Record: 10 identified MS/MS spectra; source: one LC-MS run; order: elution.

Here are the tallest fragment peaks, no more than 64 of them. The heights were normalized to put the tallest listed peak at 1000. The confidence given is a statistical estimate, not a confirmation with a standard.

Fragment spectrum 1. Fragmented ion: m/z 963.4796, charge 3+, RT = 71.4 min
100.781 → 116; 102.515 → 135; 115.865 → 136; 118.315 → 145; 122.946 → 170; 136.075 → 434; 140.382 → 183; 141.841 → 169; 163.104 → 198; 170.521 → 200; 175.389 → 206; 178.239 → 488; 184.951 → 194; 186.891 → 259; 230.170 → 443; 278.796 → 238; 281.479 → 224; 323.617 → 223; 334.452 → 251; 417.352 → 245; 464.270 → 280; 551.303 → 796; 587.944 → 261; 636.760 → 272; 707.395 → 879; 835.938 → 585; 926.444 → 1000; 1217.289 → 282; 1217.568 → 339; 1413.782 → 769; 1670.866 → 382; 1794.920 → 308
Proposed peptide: [+229.1629]-AYSPYDYQPC[+57.0215]PGGPNQSFRPK[+229.1629] picked at isotope +1
Estimated confidence: 0.90
Close rivals: -
Calculated mass: 2886.4165 Da
Explained intensity: 55%
Protein match: Tensin 1 (TNS1, A0ABI7Y9K7)
Location: 944-964
Identified fragments: imm(Y) 136.08 | whole tag 230.17 | b2 464.27 | b3 551.30 | y11(2+) 707.40 | y13(2+) 835.94 | b6 926.44 | b8 1217.57 | y11 1413.78 | y13 1670.87

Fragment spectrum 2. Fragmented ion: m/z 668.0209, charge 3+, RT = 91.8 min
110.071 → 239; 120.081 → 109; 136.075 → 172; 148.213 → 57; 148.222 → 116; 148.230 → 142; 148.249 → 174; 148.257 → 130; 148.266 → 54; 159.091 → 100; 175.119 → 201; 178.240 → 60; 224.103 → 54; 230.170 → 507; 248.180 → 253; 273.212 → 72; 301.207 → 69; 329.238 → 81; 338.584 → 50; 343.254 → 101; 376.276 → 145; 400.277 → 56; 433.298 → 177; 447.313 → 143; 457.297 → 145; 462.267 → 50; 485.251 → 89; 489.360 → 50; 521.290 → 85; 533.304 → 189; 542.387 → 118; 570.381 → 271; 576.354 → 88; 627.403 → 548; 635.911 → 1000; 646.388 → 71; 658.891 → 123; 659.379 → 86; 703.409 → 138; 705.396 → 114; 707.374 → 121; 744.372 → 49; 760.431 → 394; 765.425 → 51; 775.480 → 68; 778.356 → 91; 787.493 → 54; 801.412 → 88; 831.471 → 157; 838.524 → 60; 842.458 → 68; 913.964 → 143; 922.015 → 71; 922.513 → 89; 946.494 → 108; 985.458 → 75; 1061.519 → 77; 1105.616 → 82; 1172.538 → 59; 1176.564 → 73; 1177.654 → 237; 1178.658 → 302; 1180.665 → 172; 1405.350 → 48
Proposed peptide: [+229.1629]-VAGLGPSEDDAGGLASTVR picked at isotope +1
Estimated confidence: 0.99
Close rivals: -
Calculated mass: 2000.0377 Da
Explained intensity: 35%
Protein match: Cytoskeleton associated protein 4 (CKAP4, A0ABI7ZVG0)
Location: 439-457
Identified fragments: y1 175.12 | whole tag 230.17 | b1 329.24 | b2 400.28 | b3 457.30 | y4 462.27 | y5 533.30 | a4 542.39 | b4 570.38 | b5 627.40 | y6 646.39 | y7 703.41 | y8 760.43 | y9 831.47 | b8-H2O 922.51 | y10 946.49 | y11 1061.52

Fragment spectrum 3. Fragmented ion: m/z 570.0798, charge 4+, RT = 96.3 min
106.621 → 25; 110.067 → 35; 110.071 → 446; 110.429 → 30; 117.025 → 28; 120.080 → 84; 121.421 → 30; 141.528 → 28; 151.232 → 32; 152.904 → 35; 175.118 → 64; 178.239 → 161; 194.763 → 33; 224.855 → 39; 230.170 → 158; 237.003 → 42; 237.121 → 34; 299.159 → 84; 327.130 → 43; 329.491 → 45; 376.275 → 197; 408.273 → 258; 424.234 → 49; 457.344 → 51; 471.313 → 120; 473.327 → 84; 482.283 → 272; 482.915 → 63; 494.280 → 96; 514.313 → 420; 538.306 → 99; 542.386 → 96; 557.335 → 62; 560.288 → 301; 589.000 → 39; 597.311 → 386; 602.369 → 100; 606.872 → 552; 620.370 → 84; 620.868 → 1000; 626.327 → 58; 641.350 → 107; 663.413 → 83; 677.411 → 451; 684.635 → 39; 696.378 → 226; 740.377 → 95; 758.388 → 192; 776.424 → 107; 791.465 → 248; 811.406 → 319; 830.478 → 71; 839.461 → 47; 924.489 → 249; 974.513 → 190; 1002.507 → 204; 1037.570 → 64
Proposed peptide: [+229.1629]-DIK[+229.1629]PDNVLLDVN[+0.9840]GHIR
Estimated confidence: 0.99
Close rivals: -
Calculated mass: 2276.2894 Da
Explained intensity: 55%
Protein match: non-specific serine/threonine protein kinase (CDC42BPB, A0ABI7X6C2)
Location: 200-215
Identified fragments: imm(H) 110.07 | y1 175.12 | whole tag 230.17 | y5(2+) 299.16 | int. PDN 327.13 | b3(2+) 408.27 | y4 482.28 | b5(2+) 514.31 | y5 597.31 | b7(2+) 620.87 | b8(2+) 677.41 | y6 696.38 | b10(2+) 791.47 | y7 811.41 | y8 924.49 | y9 1037.57

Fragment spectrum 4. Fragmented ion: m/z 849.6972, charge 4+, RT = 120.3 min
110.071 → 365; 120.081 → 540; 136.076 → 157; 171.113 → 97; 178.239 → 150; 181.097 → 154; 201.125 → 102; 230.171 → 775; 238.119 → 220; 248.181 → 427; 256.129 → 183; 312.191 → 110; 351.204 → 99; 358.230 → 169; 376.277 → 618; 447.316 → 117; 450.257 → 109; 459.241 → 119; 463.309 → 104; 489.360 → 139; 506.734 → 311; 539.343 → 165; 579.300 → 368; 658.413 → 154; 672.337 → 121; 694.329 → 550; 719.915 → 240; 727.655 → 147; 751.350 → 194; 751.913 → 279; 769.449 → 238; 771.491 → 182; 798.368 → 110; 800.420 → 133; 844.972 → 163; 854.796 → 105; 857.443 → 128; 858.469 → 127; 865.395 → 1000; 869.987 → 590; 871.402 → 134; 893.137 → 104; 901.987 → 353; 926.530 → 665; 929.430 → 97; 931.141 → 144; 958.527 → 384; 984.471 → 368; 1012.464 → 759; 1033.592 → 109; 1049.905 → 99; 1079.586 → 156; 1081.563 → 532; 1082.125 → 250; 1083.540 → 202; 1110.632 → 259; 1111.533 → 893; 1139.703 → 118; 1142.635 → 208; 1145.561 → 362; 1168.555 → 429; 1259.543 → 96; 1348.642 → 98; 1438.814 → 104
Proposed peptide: [+229.1629]-GYEN[+0.9840]GNFVGPTIISNVK[+229.1629]PTM[+15.9949]TC[+57.0215]YK[+229.1629] picked at isotope +1
Estimated confidence: 0.90
Close rivals: -
Calculated mass: 3393.7557 Da
Explained intensity: 72%
Protein match: methylmalonate-semialdehyde dehydrogenase (CoA acylating) (ALDH6A1, A0ABI8AAA9)
Location: 427-450
Identified fragments: imm(F) 120.08 | imm(Y) 136.08 | int. IS 201.13 | whole tag 230.17 | int. GPT-H2O 238.12 | int. GPT 256.13 | int. PTI 312.19 | y1 376.28 | b2 450.26 | y2 539.34 | b3 579.30 | int. SNVK[+229.1629] 658.41 | b4 694.33 | y8-CH4SO(2+) 719.92 | b5 751.35 | y8(2+) 751.91 | y4 800.42 | y10(2+) 858.47 | b6 865.40 | y11-CH4SO(2+) 869.99 | y11(2+) 901.99 | y12-CH4SO(2+) 926.53 | y12(2+) 958.53 | a7 984.47 | b7 1012.46 | y7-CH4SO 1081.56 | a8 1083.54 | y16-CH4SO(2+) 1110.63 | b8 1111.53 | y16(2+) 1142.64 | y7 1145.56 | b9 1168.56 | b11-H2O 1348.64 | y8-CH4SO 1438.81

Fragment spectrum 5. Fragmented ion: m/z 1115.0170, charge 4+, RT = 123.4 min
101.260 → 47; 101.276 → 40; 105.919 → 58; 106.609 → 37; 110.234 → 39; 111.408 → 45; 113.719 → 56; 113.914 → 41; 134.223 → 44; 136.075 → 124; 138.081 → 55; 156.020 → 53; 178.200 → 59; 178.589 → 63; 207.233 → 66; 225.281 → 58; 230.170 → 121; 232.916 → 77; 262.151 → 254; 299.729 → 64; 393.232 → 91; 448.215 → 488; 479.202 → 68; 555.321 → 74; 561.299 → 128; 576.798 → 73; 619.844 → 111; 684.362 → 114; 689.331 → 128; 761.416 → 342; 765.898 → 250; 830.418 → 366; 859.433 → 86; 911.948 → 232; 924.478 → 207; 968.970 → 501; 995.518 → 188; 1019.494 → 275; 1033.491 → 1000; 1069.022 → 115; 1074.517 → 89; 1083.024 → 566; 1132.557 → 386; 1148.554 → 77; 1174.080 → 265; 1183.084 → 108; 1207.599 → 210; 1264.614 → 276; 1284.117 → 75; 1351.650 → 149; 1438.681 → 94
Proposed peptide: [+229.1629]-YTNSGK[+229.1629]EEYEYNEVVTYSC[+57.0215]DQSSGPDAYSLIGESR picked at isotope +1
Estimated confidence: 0.99
Close rivals: -
Calculated mass: 4455.0378 Da
Explained intensity: 79%
Protein match: Sushi domain-containing protein (LOC102899273, A0ABI7W8L8)
Location: 181-215
Identified fragments: imm(Y) 136.08 | whole tag 230.17 | y2 262.15 | b1 393.23 | y4 448.22 | b6(2+) 555.32 | y5 561.30 | b7(2+) 619.84 | b8(2+) 684.36 | y7 761.42 | b9(2+) 765.90 | b10(2+) 830.42 | b11(2+) 911.95 | y8 924.48 | b12(2+) 968.97 | y9 995.52 | b13(2+) 1033.49 | b14-NH3(2+) 1074.52 | b14(2+) 1083.02 | b15(2+) 1132.56 | b16-H2O(2+) 1174.08 | b16(2+) 1183.08 | y11 1207.60 | y12 1264.61 | y13 1351.65 | y14 1438.68

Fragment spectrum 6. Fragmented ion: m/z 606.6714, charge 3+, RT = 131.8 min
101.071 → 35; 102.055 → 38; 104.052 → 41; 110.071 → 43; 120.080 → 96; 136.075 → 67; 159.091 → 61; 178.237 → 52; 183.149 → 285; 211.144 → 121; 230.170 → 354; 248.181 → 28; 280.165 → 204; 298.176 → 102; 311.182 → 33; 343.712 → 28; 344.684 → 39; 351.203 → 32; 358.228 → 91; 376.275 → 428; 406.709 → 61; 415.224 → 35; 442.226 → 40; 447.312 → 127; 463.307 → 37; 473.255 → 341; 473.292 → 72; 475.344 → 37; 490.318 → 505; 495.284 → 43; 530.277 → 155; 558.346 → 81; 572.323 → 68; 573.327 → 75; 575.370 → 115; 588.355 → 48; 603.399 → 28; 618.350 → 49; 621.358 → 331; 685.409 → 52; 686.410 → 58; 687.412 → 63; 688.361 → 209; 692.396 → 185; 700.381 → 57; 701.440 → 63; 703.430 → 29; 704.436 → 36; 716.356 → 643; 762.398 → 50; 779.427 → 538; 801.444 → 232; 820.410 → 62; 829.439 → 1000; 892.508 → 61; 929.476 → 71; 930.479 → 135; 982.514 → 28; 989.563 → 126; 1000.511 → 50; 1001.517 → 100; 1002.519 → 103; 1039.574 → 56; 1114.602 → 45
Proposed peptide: [+229.1629]-QN[+0.9840]GWLPISAMNK[+229.1629]
Estimated confidence: 0.99
Close rivals: -
Calculated mass: 1816.9911 Da
Explained intensity: 74%
Protein match: NADH dehydrogenase [ubiquinone] flavoprotein 2, mitochondrial (NDUFV2, A0ABI7W9K3)
Location: 89-100
Identified fragments: imm(Q) 101.07 | imm(M) 104.05 | imm(W) 159.09 | int. LP-CO 183.15 | int. LP 211.14 | whole tag 230.17 | int. PIS-H2O 280.17 | int. PIS 298.18 | y3(2+) 311.18 | b1 358.23 | y1 376.28 | b2 473.26 | y2-NH3 473.29 | y2 490.32 | y7(2+) 495.28 | b3 530.28 | y3 621.36 | a4 688.36 | y4 692.40 | b4 716.36 | y5-NH3 762.40 | y5 779.43 | a5 801.44 | b5 829.44 | y6 892.51 | y7 989.56 | b7 1039.57

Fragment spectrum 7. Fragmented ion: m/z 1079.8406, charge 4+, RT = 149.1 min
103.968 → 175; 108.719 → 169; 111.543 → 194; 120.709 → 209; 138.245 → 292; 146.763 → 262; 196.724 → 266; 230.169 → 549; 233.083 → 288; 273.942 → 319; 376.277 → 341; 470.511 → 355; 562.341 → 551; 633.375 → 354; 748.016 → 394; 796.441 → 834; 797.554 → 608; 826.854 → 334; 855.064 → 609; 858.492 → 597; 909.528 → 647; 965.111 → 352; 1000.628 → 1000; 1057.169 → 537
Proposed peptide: [+229.1629]-VK[+229.1629]K[+229.1629]PVIAAVN[+0.9840]GYALGGGC[+57.0215]ELAMMC[+57.0215]DIIYAGEK[+229.1629]
Estimated confidence: 0.90
Close rivals: -
Calculated mass: 4315.3264 Da
Explained intensity: 72%
Protein match: Enoyl-CoA hydratase, mitochondrial (A0ABI7X9J1)
Location: 350-381
Identified fragments: whole tag 230.17 | y1 376.28 | y3 562.34 | y4 633.38 | b8(2+) 748.02 | y5 796.44 | b9(2+) 797.55 | b10(2+) 855.06 | b19(3+) 858.49 | y6 909.53 | b12(2+) 965.11 | b13(2+) 1000.63 | b14(2+) 1057.17

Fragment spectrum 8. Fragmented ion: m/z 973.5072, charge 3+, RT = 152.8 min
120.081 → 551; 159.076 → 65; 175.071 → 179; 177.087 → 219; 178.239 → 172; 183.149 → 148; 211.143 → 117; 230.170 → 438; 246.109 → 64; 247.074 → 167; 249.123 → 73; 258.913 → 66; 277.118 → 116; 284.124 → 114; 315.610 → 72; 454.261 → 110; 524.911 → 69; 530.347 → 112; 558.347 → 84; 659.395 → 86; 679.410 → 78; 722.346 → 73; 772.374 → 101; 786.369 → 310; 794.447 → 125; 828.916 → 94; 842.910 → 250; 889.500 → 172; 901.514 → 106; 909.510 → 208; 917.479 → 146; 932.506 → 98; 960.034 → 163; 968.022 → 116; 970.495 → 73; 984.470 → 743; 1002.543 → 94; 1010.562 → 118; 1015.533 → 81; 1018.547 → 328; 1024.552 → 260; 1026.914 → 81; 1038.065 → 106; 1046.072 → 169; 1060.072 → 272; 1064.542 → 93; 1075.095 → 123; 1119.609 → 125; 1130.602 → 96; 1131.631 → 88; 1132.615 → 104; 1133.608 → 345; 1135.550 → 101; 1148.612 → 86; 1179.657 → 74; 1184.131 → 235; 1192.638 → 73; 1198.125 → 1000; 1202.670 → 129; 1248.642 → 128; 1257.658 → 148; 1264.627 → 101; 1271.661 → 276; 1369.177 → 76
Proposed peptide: MDLTAK[+229.1629]ELAEEK[+229.1629]ETAFEFLSSA
Estimated confidence: 0.99
Close rivals: -
Calculated mass: 2917.5036 Da
Explained intensity: 45%
Protein match: Malate dehydrogenase, cytoplasmic (MDH1, Q7YRU4)
Location: 313-334
Identified fragments: imm(F) 120.08 | y2-H2O 159.08 | y2 177.09 | whole tag 230.17 | y3-H2O 246.11 | b2 247.07 | int. TAK[+229.1629] 530.35 | int. AK[+229.1629]E 558.35 | int. TAK[+229.1629]E 659.40 | b6 889.50 | b12(2+) 909.51 | b7 1018.55 | b14(2+) 1024.55 | b15(2+) 1060.07 | b8 1131.63 | b16(2+) 1133.61 | b17(2+) 1198.13 | b9 1202.67 | b18(2+) 1271.66

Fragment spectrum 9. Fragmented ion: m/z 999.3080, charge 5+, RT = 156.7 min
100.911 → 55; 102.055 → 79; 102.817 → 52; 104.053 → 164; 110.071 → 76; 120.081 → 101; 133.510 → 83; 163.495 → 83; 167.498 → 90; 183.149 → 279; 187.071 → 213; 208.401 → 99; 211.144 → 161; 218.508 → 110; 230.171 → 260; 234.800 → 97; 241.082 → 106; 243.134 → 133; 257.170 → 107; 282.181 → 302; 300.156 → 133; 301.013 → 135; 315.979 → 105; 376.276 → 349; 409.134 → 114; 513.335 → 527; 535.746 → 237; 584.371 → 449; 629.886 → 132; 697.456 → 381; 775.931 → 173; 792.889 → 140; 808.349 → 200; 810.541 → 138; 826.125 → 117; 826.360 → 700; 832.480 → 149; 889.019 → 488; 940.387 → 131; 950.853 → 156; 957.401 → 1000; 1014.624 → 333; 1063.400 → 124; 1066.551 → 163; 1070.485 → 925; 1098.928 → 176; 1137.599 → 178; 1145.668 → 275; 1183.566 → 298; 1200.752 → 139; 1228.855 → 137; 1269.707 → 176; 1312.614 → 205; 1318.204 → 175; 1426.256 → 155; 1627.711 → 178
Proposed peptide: [+229.1629]-DYC[+57.0215]GTMIIEGEEAPIAYTLDDTK[+229.1629]PDGNYAAIMGFILAHK[+229.1629] picked at isotope +1
Estimated confidence: 0.90
Close rivals: -
Calculated mass: 4990.5051 Da
Explained intensity: 68%
Protein match: Amine oxidase (MAOB, A0ABI7VS46)
Location: 312-350
Identified fragments: imm(E) 102.06 | imm(M) 104.05 | imm(H) 110.07 | imm(F) 120.08 | int. PI-CO 183.15 | int. EG 187.07 | int. PI 211.14 | whole tag 230.17 | int. IE 243.13 | y2(2+) 257.17 | int. API 282.18 | int. IEG 300.16 | y1 376.28 | y2 513.34 | y3 584.37 | y9(2+) 629.89 | y4 697.46 | b5-H2O 808.35 | y5 810.54 | b5 826.36 | b6 957.40 | y7 1014.62 | b7 1070.49 | y8 1145.67 | b8 1183.57 | b9 1312.61 | y20(2+) 1318.20 | b12 1627.71

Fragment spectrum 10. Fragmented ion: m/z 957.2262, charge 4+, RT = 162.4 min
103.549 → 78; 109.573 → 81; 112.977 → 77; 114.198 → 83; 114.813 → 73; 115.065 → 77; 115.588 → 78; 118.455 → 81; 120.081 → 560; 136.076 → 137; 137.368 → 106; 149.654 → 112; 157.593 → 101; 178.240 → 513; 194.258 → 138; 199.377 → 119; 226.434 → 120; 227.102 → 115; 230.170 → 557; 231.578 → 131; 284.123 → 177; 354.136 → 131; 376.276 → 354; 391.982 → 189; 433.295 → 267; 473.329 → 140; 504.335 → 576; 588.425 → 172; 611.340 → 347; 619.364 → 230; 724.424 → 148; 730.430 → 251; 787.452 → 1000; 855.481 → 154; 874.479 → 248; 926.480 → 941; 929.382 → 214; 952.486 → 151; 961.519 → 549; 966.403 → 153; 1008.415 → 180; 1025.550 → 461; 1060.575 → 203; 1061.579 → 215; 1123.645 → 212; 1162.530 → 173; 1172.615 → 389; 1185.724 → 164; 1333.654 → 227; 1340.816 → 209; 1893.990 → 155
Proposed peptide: [+229.1629]-FYALSDVFC[+57.0215]C[+57.0215]NETEAEILTGLTVSSPADAGK[+229.1629] picked at isotope +2
Estimated confidence: 0.90
Close rivals: -
Calculated mass: 3822.8738 Da
Explained intensity: 60%
Protein match: Ribokinase (RBKS, A0ABI7X180)
Location: 367-397
Identified fragments: imm(F) 120.08 | imm(Y) 136.08 | whole tag 230.17 | int. PAD 284.12 | y1 376.28 | y2 433.30 | y3 504.34 | b3 611.34 | y4 619.36 | b4 724.42 | y6 787.45 | y7 874.48 | b6 926.48 | y8 961.52 | b7 1025.55 | y9 1060.58 | y9 isotope 1061.58 | b8 1172.62

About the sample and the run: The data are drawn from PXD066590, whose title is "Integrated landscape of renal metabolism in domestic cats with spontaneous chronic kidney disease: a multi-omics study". The sample originates from Felis catus. The study profiles metabolic reprogramming in the kidneys of domestic cats with spontaneous chronic kidney disease, comparing healthy controls, early-stage (IRIS 1/2) and late-stage (IRIS 3/4) CKD. Renal cortex and medulla proteomes were measured with TMT 6-plex multiplexing, with pooled reference channels in every set, alongside serum metabolomics and tissue RNA-seq. Sample details: material: kidney medulla. Enzymatic digestion was performed using trypsin. The experiment used Orbitrap Fusion Lumos as its mass spectrometer.